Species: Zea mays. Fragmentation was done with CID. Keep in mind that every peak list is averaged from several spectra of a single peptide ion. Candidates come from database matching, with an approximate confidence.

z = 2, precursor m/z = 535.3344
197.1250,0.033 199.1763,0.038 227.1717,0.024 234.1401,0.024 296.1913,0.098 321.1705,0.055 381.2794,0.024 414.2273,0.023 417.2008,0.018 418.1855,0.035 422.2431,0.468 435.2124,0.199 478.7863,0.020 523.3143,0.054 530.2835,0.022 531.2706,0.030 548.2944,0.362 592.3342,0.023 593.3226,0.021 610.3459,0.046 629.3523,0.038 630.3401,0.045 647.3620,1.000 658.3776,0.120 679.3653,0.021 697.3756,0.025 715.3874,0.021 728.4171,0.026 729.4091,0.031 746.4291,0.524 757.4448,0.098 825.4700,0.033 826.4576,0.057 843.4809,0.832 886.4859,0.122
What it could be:
1. LLPVVINSSK | 99%
Molecular formula: C49H88N12O14 | Calculated mass: 1068.6543 Da | Intensity explained: 90% | Bond coverage: 8 of 9 | Order taken from the database: S9-K10
Labelled peaks: 197.1250 (PV internal) | 199.1763 (a2) | 227.1717 (b2) | 234.1401 (y2) | 296.1913 (PVV internal) | 321.1705 (y3) | 414.2273 (VINS internal) | 417.2008 (y4-H2O) | 418.1855 (y4-NH3) | 422.2431 (y8 2+) | 435.2124 (y4) | 478.7863 (y9 2+) | 523.3143 (PVVIN internal) | 530.2835 (y5-H2O) | 531.2706 (y5-NH3) | 548.2944 (y5) | 610.3459 (PVVINS internal) | 629.3523 (y6-H2O) | 630.3401 (y6-NH3) | 647.3620 (y6) | 728.4171 (y7-H2O) | 729.4091 (y7-NH3) | 746.4291 (y7) | 825.4700 (y8-H2O) | 826.4576 (y8-NH3) | 843.4809 (y8)